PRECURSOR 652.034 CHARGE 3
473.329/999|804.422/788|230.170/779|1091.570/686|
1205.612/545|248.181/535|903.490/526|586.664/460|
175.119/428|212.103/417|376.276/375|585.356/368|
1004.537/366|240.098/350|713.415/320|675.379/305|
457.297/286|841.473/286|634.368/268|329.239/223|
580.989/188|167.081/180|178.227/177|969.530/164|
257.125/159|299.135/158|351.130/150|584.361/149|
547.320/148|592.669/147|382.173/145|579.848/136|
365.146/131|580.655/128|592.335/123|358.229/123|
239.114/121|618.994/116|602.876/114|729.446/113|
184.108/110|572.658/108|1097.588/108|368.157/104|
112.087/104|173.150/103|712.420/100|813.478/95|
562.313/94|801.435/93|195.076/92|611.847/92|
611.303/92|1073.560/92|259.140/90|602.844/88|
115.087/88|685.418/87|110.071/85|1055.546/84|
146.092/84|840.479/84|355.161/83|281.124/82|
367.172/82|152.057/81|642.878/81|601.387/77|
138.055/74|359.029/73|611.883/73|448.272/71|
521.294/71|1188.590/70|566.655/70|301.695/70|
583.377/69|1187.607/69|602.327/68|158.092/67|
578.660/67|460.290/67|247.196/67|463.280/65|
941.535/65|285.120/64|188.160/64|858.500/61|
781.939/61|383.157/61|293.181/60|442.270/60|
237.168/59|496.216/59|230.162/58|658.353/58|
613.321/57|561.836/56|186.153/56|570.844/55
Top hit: [TMT6plex]-VQQQQQQQQQPK[TMT6plex] (prob. 99%)
Chemical formula: C77[13C]8H142N24[15N]2O26; Calculated mass: 1953.0798 Da; Share of listed intensity explained: 29%; Cleavages seen: 11 of 11; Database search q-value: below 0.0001; Source protein: Zinc finger homeobox protein 3 (Zfhx3, Q61329); Position in protein: 3411-3422; Residues the ladder does not order: none
Explained peaks:
- 230.170: tag ion
- 237.168: y2 2+
- 329.239: b1
- 376.276: y1
- 457.297: b2
- 473.329: y2
- 583.377: y3-H2O
- 584.361: y3-NH3
- 585.356: b3
- 601.387: y3
- 685.418: a4
- 712.420: y4-NH3
- 713.415: b4
- 729.446: y4
- 813.478: a5
- 840.479: y5-NH3
- 841.473: b5
- 941.535: a6
- 969.530: b6
- 1097.588: b7

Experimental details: The biological material was derived from Mus musculus. Experimental condition: strain: mouse embryonic fibroblasts; material: cells; medium: 25 mM glucose medium; extract: Fe-NTA phosphopeptide enrichment; mixed genotypes: IRE1 knockout and IRE1 knockout with IRE1-HA re-expression. The peptides come from proteins digested with trypsin. The measurements used Orbitrap Fusion Lumos as the mass spectrometer and HCD for fragmentation.